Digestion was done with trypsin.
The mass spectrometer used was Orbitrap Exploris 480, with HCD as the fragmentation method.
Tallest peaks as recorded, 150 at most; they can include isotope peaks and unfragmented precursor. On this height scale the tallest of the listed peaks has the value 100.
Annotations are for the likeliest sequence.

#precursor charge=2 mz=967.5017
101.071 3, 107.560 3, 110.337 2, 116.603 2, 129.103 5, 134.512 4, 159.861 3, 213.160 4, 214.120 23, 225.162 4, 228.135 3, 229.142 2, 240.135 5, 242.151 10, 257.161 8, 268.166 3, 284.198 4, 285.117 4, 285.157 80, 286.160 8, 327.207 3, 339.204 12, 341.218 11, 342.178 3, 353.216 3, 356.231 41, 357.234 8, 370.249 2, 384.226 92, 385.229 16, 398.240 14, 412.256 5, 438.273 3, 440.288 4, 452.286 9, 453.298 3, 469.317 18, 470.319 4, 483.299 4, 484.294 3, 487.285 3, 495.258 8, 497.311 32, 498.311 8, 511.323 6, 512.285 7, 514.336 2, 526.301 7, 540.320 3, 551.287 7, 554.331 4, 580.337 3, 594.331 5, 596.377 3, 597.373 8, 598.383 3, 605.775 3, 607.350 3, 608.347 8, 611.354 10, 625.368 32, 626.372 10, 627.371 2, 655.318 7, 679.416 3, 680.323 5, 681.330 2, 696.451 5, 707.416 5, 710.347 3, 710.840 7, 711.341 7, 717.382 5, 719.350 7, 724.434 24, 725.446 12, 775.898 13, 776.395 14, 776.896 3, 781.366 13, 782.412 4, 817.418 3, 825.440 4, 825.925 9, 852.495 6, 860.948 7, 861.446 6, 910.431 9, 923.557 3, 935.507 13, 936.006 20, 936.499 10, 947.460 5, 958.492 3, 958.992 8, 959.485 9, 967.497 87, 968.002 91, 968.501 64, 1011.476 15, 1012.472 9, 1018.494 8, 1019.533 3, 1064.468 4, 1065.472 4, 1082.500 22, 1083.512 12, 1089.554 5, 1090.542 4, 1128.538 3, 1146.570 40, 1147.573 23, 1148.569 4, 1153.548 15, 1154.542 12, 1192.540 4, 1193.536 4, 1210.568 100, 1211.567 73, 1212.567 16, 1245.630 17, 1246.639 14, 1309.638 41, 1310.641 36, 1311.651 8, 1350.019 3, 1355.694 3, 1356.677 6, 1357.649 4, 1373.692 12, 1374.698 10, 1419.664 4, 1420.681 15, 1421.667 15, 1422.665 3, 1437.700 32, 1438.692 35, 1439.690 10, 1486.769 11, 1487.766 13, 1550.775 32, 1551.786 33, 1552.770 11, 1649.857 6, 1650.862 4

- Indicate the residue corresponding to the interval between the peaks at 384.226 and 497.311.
  The two peaks differ by 113.085; this matches leucine or isoleucine (L/I), residue mass 113.084.

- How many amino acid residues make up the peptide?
  A total of 19 residues.

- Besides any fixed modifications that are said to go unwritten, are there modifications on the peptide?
  Yep: oxidation on M16.

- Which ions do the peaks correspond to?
  551.29 y4; 680.32 y5 +E; 781.37 y6 +T; 910.43 y7 +E; 1011.48 y8 +T; 1082.50 y9 +A; 1153.55 y10 +A; 1210.57 y11 +G; 605.78 y11²⁺; 1309.64 y12 +V; 655.32 y12²⁺; 1437.70 y13 +Q; 719.35 y13²⁺; 1550.78 y14 +I; 775.90 y14²⁺; 1649.86 y15 +V; 825.44 y15²⁺; 860.95 y16²⁺ +A; 214.12 b3 +GGV; 285.16 b4 +A; 384.23 b5 +V; 497.31 b6 +I; 625.37 b7 +Q; 724.43 b8 +V; 852.50 b10 +GA; 129.10 y1-H2O; 717.38 y6-CH4SO; 1089.55 y10-CH4SO; 1146.57 y11-CH4SO; 1192.54 y11-H2O; 1193.54 y11-NH3; 1245.63 y12-CH4SO; 1373.69 y13-CH4SO; 1419.66 y13-H2O; 1420.68 y13-NH3; 710.35 y13-H2O²⁺; 710.84 y13-NH3²⁺; 607.35 b7-H2O; 608.35 b7-NH3; 707.42 b8-NH3; 257.16 a4; 356.23 a5; 469.32 a6; 597.37 a7; 935.51 precursor-CH4SO²⁺; 958.49 precursor-H2O²⁺; 958.99 precursor-NH3²⁺; 967.50 precursor²⁺; 213.16 VI internal; 228.14 QV internal; 242.15 IQ internal; 284.20 AVI internal; 327.21 GVAV internal; 341.22 VIQ internal; 398.24 IQVG internal; 412.26 AVIQ internal; 440.29 VIQV internal; 101.07 immonium Q; 286.16 b4 iso1; 357.23 a5 iso1; 385.23 b5 iso1; 470.32 a6 iso1; 498.31 b6 iso1; 626.37 b7 iso1; 627.37 b7 iso2; 681.33 y5 iso1; 711.34 y13-NH3²⁺ iso1; 776.40 y14²⁺ iso1; 776.90 y14²⁺ iso2; 861.45 y16²⁺ iso1; 936.01 precursor-CH4SO²⁺ iso1; 959.49 precursor-NH3²⁺ iso1; 968.00 precursor²⁺ iso1; 968.50 precursor²⁺ iso2; 1012.47 y8 iso1; 1083.51 y9 iso1; 1147.57 y11-CH4SO iso1; 1148.57 y11-CH4SO iso2; 1154.54 y10 iso1; 1211.57 y11 iso1; 1212.57 y11 iso2; 1246.64 y12-CH4SO iso1; 1310.64 y12 iso1; 1311.65 y12 iso2; 1374.70 y13-CH4SO iso1; 1438.69 y13 iso1; 1439.69 y13 iso2; 1551.79 y14 iso1; 1650.86 y15 iso1

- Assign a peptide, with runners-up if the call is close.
  GGVAVIQVGAATETEM[Oxidation]KEK (confidence 99%)

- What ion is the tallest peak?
  The ion observed at m/z 1210.568 is y11. It represents the last 11 residues (GAATETEMKEK), charge 1+.

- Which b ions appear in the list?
  b3, b4, b5, b6, b7, b8 and b10.

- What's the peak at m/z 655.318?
  The ion y12²⁺ accounts for m/z 655.318: the last 12 residues (VGAATETEMKEK), charge 2+.